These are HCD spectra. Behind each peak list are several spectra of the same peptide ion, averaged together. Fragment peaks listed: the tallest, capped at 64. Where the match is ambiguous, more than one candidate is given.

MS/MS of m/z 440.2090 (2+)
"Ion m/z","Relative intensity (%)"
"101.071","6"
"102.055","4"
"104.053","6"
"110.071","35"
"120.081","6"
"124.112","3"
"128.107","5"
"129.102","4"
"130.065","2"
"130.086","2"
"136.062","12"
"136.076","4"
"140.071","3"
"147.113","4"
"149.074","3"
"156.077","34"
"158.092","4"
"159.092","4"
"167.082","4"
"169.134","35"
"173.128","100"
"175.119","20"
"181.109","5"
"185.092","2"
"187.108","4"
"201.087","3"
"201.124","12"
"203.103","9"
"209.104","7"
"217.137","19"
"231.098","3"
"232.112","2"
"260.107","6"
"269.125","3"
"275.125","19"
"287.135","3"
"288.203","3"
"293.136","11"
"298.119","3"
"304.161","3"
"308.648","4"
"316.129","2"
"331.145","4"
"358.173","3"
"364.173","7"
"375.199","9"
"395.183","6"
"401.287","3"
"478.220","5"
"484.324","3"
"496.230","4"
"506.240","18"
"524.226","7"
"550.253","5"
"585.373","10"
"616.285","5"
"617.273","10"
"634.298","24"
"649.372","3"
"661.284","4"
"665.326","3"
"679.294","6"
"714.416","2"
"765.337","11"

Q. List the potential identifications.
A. SIEWAHH
Reliability: high
Other candidates: n/a

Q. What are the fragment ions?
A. immonium E (102.055) | immonium H (110.071) | y1 (156.077) | immonium W (159.092) | a2 (173.128) | b2 (201.124) | y2-H2O (275.125) | y2 (293.136) | y5-H2O++ (331.145) | y3 (364.173) | internal-WAH (395.183) | internal-EWAH (524.226) | y4 (550.253) | y5-H2O (661.284) | y5 (679.294)